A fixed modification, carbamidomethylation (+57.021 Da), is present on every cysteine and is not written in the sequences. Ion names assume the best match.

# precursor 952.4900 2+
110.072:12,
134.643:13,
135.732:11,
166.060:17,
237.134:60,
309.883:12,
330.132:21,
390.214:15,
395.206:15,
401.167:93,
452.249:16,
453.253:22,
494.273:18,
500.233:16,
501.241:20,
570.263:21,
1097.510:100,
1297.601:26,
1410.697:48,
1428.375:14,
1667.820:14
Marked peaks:
390.214,y3+ +SQR
1097.510,y9+
1297.601,y11+ +TV
1410.697,y12+ +I
1667.820,y15+ +SAV
237.134,b2+ +VH
395.206,b4+ +SA
494.273,b5+ +V
110.072,H immonium
Proposed peptide: VHSAVITVPAYFNDSQR
Match probability: 0.90
Alternatives: none
Modifications: none; Precursor mass error: +3.5 ppm; Backbone bonds with an ion: 6 of 16; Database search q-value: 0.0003; Neutral mass: 1902.965 Da; Order not fixed by the main ion series: V1-H2, S3-A4, T7-V8, P9-D14, S15-R17

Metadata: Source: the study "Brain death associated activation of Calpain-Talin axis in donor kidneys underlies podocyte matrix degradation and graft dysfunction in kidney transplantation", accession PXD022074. The analysed material came from Homo sapiens. Biopsies homogenised in RIPA with inhibitors; pools of five per outcome separated by SDS-PAGE, lanes cut into horizontal slices, in-gel reduction, alkylation and trypsin digestion; nano-UHPLC-MS/MS on Q Exactive HF, label-free. Recorded for this sample: run type: fraction series; material: kidney cortex biopsy, pooled; fraction: gel slice 10. Proteins were digested with trypsin. Recorded on Q Exactive HF.